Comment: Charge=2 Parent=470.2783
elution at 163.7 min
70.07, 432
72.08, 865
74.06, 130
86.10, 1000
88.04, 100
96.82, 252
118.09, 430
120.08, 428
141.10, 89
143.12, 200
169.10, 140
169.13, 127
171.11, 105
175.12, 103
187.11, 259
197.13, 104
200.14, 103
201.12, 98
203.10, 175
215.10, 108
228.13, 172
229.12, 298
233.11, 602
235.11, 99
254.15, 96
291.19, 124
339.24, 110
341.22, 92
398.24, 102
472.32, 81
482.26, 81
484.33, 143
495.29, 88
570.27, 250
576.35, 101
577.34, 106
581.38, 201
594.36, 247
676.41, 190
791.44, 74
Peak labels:
y1: 118.09
y2: 233.11
b2: 228.13
b3: 341.22
b4: 398.24
b5: 495.29
b6: 594.36
y2-H2O: 215.10
b6-H2O: 576.35
b6-NH3: 577.34
a2: 200.14
int. IG-CO: 143.12
int. PV-CO: 169.13
int. IG: 171.11
int. PV: 197.13
int. LD-CO: 201.12
int. LD: 229.12
int. GPV: 254.15
P immonium: 70.07
V immonium: 72.08
L/I immonium: 86.10
D immonium: 88.04
Putative IDs:
1. QVIGPVLDV	firm, 99%
PTMs: none | Molecular formula: C43H74N10O13 | Calculated monoisotopic mass: 938.5437 Da | Share of listed intensity explained: 66% | Termini: one end was not made by the enzyme

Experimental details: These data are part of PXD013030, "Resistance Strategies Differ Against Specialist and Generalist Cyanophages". Sample conditions: organism: Synechococcus; treatment: uninfected. Peptides were generated by digestion with trypsin. Fragmentation: HCD; instrument: Q Exactive.